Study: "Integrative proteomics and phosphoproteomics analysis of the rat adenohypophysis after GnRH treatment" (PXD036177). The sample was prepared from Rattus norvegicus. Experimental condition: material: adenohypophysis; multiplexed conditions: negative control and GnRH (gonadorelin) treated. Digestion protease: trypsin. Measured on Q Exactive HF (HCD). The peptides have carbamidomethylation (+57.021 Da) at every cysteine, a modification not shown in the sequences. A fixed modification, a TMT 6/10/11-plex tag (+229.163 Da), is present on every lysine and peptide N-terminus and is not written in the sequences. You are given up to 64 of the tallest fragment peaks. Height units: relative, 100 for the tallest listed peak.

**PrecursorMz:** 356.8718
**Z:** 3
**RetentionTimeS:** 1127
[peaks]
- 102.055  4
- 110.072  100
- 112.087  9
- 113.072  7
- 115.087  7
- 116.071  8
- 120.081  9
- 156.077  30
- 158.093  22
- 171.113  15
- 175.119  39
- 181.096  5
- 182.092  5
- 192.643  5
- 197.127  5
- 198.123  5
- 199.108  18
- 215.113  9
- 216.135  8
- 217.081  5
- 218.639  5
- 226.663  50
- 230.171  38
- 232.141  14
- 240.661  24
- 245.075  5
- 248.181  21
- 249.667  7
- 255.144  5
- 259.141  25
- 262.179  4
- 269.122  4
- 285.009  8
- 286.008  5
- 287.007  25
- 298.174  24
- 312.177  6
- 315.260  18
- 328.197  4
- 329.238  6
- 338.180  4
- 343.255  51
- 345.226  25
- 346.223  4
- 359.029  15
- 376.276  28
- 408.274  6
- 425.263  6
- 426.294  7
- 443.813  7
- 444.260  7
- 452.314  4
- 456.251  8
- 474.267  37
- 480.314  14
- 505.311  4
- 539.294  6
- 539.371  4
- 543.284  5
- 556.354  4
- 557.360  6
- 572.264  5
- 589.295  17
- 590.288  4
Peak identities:
175.12 y1
232.14 y2
345.23 y3
474.27 y4
589.30 y5
343.26 b1
480.31 b2
240.66 b2(2+)
298.17 b3(2+)
158.09 y1-NH3
215.11 y2-NH3
328.20 y3-NH3
572.26 y5-NH3
315.26 a1
171.11 internal-LG
217.08 internal-N[Deamidated]E-CO
245.08 internal-N[Deamidated]E
102.06 immonium E
110.07 immonium H
112.09 immonium R-NH3
230.17 whole tag
Proposed peptide: LHN[Deamidated]ELGR [99%]
Calculated monoisotopic mass: 1067.5926 Da; Matched intensity: 54%; Bonds covered: 6 of 6; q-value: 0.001; Neutral mass: 1067.594 Da; Residues the ladder does not order: none